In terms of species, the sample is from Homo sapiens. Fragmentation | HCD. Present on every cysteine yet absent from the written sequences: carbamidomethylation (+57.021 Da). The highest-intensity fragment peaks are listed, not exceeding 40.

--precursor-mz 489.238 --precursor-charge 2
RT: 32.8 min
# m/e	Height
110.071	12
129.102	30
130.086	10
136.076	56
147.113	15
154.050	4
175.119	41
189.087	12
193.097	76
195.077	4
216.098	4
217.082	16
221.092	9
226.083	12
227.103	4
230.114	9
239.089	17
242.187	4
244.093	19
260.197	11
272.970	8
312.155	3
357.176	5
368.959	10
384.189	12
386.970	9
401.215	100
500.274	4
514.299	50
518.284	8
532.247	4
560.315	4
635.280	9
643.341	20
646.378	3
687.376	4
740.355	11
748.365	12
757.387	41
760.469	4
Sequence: GYNEIPER (99%)
Chemical formula: C42H64N12O15 | Calculated monoisotopic mass: 976.4614 Da | Share of listed intensity explained: 67% | Bonds covered: 5 of 7 | Protein match: Matrix extracellular phosphoglycoprotein (MEPE, Q9NQ76)
Fragment ions: 175.12 is y1, 401.22 is y3, 514.30 is y4, 643.34 is y5, 757.39 is y6, 221.09 is b2, 384.19 is y3-NH3, 740.36 is y6-NH3, 193.10 is a2, 216.10 is NE-CO internal, 226.08 is NE-H2O internal, 227.10 is PE internal, 244.09 is NE internal, 357.18 is NEI internal, 136.08 is Imm-Y